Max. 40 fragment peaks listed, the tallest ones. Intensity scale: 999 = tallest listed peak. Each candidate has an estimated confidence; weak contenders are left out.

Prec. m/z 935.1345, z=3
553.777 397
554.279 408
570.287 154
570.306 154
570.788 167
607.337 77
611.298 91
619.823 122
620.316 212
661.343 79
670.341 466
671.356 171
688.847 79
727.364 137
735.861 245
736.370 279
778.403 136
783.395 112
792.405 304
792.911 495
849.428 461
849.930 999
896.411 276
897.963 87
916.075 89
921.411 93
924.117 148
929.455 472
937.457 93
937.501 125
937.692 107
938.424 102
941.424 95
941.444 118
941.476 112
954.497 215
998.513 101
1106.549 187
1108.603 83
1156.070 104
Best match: LSTALKEEHNVTM[Oxidation]LNPLSSDLSTMR
Confidence: 0.45
Could also be: LSTALKEEH[Oxidation]NVTMLNPLSSDLSTMR (0.15); something unlisted (0.40)
Observed mass: 2802.382 Da
Peak labels (best match): y10²⁺ at 553.777, y10²⁺+i at 554.279, b13²⁺ at 735.861, b14-H2O²⁺ at 783.395, b14²⁺ at 792.405, b14²⁺+i at 792.911, b15²⁺ at 849.428, y8 at 896.411, b16²⁺ at 897.963, prec-NH3³⁺ at 929.455, b17²⁺ at 954.497, y10 at 1106.549

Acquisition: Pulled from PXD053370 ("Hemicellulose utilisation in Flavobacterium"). The sample analysed here came from Flavobacterium sp. F52. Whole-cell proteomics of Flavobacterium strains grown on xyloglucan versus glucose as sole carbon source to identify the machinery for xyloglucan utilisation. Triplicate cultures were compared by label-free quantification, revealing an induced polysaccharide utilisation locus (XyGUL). Experimental condition: material: whole cells; medium: minimal A medium with glucose. The protease used was trypsin. Spectrometer: Orbitrap Fusion.